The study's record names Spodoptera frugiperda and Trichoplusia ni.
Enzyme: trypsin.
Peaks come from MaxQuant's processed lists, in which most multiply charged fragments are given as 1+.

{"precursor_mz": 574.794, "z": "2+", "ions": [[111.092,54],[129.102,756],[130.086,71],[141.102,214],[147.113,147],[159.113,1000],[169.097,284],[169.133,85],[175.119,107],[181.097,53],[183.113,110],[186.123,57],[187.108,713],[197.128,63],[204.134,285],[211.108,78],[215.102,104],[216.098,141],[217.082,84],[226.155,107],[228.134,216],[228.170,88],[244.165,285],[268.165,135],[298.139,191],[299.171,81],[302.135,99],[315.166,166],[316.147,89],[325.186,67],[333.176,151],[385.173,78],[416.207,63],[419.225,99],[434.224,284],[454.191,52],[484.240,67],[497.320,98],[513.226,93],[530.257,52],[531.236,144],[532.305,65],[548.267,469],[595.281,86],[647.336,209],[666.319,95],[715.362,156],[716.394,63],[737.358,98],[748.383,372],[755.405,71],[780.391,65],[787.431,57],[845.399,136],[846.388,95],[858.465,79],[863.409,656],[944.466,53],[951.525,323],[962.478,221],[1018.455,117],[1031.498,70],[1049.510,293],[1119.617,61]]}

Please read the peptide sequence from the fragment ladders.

The precursor at m/z 574.794 with charge 2+ has a neutral mass of 1147.573 Da.

Stepping through the y ions from the C-terminus, beginning from water plus a proton (19.018):
y1 147.113: +128.095 = K
y2 204.134: +57.021 = G
y3 333.176: +129.042 = E
y4 434.224: +101.048 = T
y5 548.267: +114.043 = N
y6 647.336: +99.069 = V
y7 748.383: +101.047 = T
y8 863.409: +115.026 = D
y9 962.478: +99.069 = V
y10 1049.510: +87.032 = S
Last y ion to whole peptide (MH+): 99.07 = V

Take a proton (1.007) as the start and read the b series from the N-terminus:
b2 187.108: +186.101 = possibly S + V (order not shown)
b(n) 715.362: +528.254 = residues left unassigned

So the match is VSVDTVNTEGK, and its mass works out to 1147.572 Da.

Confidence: 0.99
Identified fragments: y1 = 147.113 | y2 = 204.134 | y3 = 333.176 | y4 = 434.224 | y5 = 548.267 | y6 = 647.336 | y7 = 748.383 | y8 = 863.409 | y9 = 962.478 | y10 = 1049.510 | b2 = 187.108 | b7 = 715.362 | y1-H2O = 129.102 | y1-NH3 = 130.086 | y2-H2O = 186.123 | y3-H2O = 315.166 | y3-NH3 = 316.147 | y5-H2O = 530.257 | y5-NH3 = 531.236 | y8-H2O = 845.399 | y8-NH3 = 846.388 | y9-H2O = 944.466 | y10-H2O = 1031.498 | b2-H2O = 169.097 | b3-H2O = 268.165 | b5-H2O = 484.240 | a2 = 159.113 | VD internal = 215.102 | NT internal = 216.098 | DT internal = 217.082 | SVD internal = 302.135